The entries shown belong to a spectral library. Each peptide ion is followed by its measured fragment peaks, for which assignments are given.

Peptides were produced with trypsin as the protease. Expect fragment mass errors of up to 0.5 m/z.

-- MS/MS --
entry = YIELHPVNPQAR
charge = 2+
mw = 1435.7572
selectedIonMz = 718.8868
No. m/e Abundance ion
1 1146.88 26
2 1081.66 30
3 1041.73 30
4 1031.64 34 y9+
5 994.91 27
6 991.46 25
7 967.67 49
8 966.76 51
9 961.82 25
10 934.69 27
11 933.58 65
12 919.61 119 y8+ 13C
13 918.63 259 y8+
14 917.34 27
15 899.75 31
16 874.55 26
17 852.59 36 b7+
18 829.47 30
19 791.00 26
20 782.54 434 y7+ 13C
21 781.53 1000 y7+
22 711.31 32
23 710.32 86
24 709.46 272
25 708.80 44
26 707.93 33
27 707.22 44
28 705.33 31
29 702.31 34
30 701.38 197
31 700.34 228
32 697.35 133
33 694.69 27
34 692.36 63
35 690.34 64
36 688.43 35
37 687.22 171
38 686.14 184
39 684.50 73 y6+
40 683.41 53
41 682.66 41
42 679.48 37
43 678.46 39
44 677.70 26
45 675.40 62
46 674.41 58
47 672.37 28
48 671.34 29
49 669.85 75
50 668.73 27
51 666.33 38
52 663.97 26
53 660.00 31
54 657.64 164
55 656.41 473 b5+
56 655.56 74
57 654.56 43
58 638.48 42 b5-H2O+
59 634.20 26
60 632.92 26
61 629.52 62
62 628.36 196 a5+ or y11-H2O++
63 626.93 24
64 626.13 39
65 621.23 74
66 619.35 28
67 618.10 32
68 615.40 24
69 612.54 31
70 611.37 46
71 606.50 33
72 605.58 45
73 604.59 52
74 591.31 26
75 587.56 26
76 586.45 57
77 585.33 99 y5+
78 581.13 84 y10++
79 571.79 68
80 544.45 39
81 543.28 44
82 528.70 27
83 521.42 26
84 519.48 57
85 517.10 36
86 516.34 34
87 506.48 29
88 492.30 27
89 491.29 38
90 475.31 26
91 471.35 115 y4+
92 459.94 115 y8++
93 458.46 34
94 450.69 33
95 424.42 26
96 406.17 79 b3+
97 380.26 28
98 277.15 25 b2+
99 251.33 26
100 249.13 47
Estimated confidence: 0.99